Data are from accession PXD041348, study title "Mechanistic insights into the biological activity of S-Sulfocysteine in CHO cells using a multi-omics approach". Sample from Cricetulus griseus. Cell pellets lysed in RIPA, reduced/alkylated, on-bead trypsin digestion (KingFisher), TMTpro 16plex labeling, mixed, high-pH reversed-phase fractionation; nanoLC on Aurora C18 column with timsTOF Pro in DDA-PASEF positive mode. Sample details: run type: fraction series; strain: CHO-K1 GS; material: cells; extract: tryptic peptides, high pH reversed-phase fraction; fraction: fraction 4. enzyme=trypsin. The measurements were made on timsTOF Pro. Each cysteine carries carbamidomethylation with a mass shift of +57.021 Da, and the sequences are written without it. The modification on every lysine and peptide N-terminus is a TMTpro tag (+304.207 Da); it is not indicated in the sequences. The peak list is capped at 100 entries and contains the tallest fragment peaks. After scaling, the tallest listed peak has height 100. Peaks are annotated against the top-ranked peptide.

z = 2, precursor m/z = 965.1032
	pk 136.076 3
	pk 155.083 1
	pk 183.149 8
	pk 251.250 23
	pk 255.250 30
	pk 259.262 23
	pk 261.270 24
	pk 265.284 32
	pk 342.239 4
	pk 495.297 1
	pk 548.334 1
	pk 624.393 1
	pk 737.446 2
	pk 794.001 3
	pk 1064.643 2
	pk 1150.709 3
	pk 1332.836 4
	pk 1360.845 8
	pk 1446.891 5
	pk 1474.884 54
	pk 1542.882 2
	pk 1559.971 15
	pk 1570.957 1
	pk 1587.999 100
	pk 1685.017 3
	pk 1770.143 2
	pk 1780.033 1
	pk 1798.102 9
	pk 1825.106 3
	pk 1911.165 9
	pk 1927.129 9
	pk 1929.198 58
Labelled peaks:
m/z 342.24: y3
m/z 1150.71: b6
m/z 624.39: b7^2+
m/z 1360.85: b8
m/z 1474.88: b9
m/z 1588.00: b10
m/z 1685.02: b11
m/z 1798.10: b12
m/z 1570.96: b10-NH3
m/z 1446.89: a9
m/z 1559.97: a10
m/z 1929.20: parent
m/z 155.08: int. GP
Potential peptides:
- KEGGLGPLNIPLL (confident)
Monoisotopic mass: 1928.1956 Da; Precursor mass error: -1.9 ppm; Explained intensity: 59%; Cleavages seen: 7 of 12; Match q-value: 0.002; Measured neutral mass: 1928.192 Da; Residues whose order the peaks leave open: K1-G6